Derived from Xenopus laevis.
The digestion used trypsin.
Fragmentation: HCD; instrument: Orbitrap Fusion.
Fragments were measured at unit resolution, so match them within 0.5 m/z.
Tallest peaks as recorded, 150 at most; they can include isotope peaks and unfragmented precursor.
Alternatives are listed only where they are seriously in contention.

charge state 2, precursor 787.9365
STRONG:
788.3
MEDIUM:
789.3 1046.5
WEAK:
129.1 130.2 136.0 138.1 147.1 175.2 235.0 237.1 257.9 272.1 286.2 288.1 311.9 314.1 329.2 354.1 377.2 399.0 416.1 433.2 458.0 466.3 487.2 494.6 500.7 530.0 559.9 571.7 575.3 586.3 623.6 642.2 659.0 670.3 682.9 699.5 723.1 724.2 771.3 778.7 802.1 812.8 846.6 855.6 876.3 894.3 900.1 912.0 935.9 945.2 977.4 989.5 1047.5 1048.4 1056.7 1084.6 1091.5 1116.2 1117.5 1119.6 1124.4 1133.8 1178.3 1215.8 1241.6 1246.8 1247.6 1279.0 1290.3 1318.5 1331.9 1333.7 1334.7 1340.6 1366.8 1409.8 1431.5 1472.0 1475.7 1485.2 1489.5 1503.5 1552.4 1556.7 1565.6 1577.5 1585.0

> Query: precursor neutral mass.
It is 1573.858 Da, since (m/z − 1.00728) × 2 gives that value.

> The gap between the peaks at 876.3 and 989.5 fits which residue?
Difference 113.2, in line with leucine or isoleucine (L/I) (residue mass 113.1).

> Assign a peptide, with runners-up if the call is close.
LQSEAPHIIVGTPGR
How sure: 99%
Lower-ranked matches: nothing close

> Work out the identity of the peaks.
y1 175.2
y5 487.2
y6 586.3
y7 699.5
y10 1046.5
y11 1117.5
y13 1333.7
b8 876.3
b9 989.5
precursor-H2O++ 778.7
y10 iso1 1047.5
y13 iso1 1334.7

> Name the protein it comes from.
RNA helicase (O42577), residues 153 to 167; it is shared, with other genes numbering 2.

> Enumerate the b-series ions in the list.
b8 and b9.